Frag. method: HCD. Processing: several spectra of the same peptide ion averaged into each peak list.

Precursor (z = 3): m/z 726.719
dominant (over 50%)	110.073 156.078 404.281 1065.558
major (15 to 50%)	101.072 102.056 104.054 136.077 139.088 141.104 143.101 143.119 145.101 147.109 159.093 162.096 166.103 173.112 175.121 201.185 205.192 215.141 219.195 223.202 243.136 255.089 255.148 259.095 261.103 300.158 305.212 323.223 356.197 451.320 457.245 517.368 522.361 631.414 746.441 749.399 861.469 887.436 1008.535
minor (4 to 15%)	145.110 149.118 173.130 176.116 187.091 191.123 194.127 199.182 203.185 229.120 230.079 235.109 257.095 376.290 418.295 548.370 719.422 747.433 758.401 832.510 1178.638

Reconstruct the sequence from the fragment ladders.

The precursor, m/z 726.719 with charge state 3+, has neutral mass 2177.135 Da.

y series (read from the C-terminus; start 19.018, water plus a proton):
y1 156.078: +137.060 = H
y2 255.148: +99.070 = V
y3 356.197: +101.049 = T
y4 457.245: +101.048 = T
y? 758.401: +301.156 = an unassigned stretch
y? 887.436: +129.035 = E
From the end of the y ladder to the whole peptide (MH+): 1290.71 = an unassigned stretch

Beginning at a proton (1.007), read the b ions from the N-terminus:
b1 404.281: +403.274 = V with the terminal +304.21
b2 517.368: +113.087 = L/I
b3 631.414: +114.046 = N
b4 746.441: +115.027 = D
b5 861.469: +115.028 = tentatively D
b6 1008.535: +147.066 = F
b7 1065.558: +57.023 = G
b8 1178.638: +113.080 = L/I

The complement of y 887.436 lies 113.08 from b 1178.638: L/I

Putting the steps together: [iTRAQ8plex]-VLND{115.028}FGLLE{301.156}TTVH. This is not a full sequence. Mass does not tell L from I, so L stands for either.

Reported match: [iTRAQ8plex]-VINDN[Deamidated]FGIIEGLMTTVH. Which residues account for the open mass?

N[Deamidated] accounts for the 115.028 gap (calc. 115.027).
GLM accounts for the 301.156 gap (calc. 301.146).
Its calculated mass is 2177.135 Da, and the precursor gives 2177.135.

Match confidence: 98%
Fragment annotation:
102.056  immonium E
104.054  immonium M
110.073  immonium H
156.078  y1
229.120  y4 2+
255.148  y2
300.158  int IEG
305.212  intact tag
356.197  y3
376.290  a1
404.281  b1
457.245  y4
517.368  b2
631.414  b3
746.441  b4
747.433  b4 isotope
758.401  y7
861.469  b5
887.436  y8
1008.535  b6
1065.558  b7
1178.638  b8